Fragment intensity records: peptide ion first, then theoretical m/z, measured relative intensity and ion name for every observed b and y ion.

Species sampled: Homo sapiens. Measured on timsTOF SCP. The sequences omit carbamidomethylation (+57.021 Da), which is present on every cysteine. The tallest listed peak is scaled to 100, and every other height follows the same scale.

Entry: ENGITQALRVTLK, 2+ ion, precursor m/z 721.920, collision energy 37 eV
260.197	79	y2
301.114	85	b3
361.245	61	y3
460.313	78	y4
515.246	98	b5
616.414	100	y5
714.342	57	b7
729.498	40	y6
800.535	38	y7
827.426	34	b8
928.594	52	y8
1029.641	75	y9
1199.747	29	y11

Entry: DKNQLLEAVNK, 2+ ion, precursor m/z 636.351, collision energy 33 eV
244.129	61	b2
261.156	56	y2
358.172	44	b3
360.224	64	y3
431.261	57	y4
486.231	43	b4
560.304	100	y5
599.315	39	b5
673.388	60	y6
712.399	42	b6
786.472	40	y7
841.441	77	b7
912.479	79	b8
914.531	53	y8
1011.547	47	b9
1028.573	21	y9

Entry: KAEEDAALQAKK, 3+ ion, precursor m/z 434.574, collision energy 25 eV
329.716	100	y6 2+
346.245	89	y3
414.709	95	b8 2+
474.303	87	y4
573.251	44	b5
587.309	69	y11 2+
587.388	91	y5
644.289	91	b6
658.425	32	y6
715.326	88	b7
729.462	67	y7
828.410	77	b8

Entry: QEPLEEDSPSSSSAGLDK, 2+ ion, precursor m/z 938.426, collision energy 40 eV
375.224	100	y3
597.288	22	b5
726.330	62	b6
764.378	43	y8
841.357	47	b7
928.389	44	b8
948.463	53	y10
1035.495	19	y11
1150.522	26	y12